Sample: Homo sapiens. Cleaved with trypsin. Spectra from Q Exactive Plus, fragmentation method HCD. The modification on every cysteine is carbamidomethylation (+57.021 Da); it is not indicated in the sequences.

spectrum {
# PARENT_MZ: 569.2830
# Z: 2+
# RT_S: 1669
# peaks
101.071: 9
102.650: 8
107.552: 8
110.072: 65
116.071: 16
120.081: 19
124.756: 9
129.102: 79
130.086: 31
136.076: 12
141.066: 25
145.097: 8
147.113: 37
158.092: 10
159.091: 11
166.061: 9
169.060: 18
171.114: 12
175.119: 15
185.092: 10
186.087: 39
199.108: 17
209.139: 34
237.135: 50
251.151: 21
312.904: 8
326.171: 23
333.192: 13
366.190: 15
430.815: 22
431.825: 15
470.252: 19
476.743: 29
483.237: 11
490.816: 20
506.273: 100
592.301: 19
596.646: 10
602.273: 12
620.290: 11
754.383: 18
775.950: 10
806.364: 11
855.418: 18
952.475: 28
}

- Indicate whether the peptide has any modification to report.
  No, none to report.

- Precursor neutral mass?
  That works out to 1136.551 Da: (m/z − 1.00728) × 2.

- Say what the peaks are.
  147.113 [y1], 333.192 [y2], 470.252 [y3], 754.383 [y5], 855.418 [y6], 952.475 [y7], 476.743 [y7^2+], 186.087 [b2], 129.102 [y1-H2O], 130.086 [y1-NH3], 169.060 [b2-NH3], 158.092 [a2], 483.237 [int PTFH], 620.290 [int PTFHH], 110.072 [H immonium], 120.081 [F immonium], 159.091 [W immonium]

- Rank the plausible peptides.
  ANPTFHHWK (99%)

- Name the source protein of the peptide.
  Sprouty-related, EVH1 domain-containing protein 2 (SPRED2, Q7Z698), residues 84 to 92.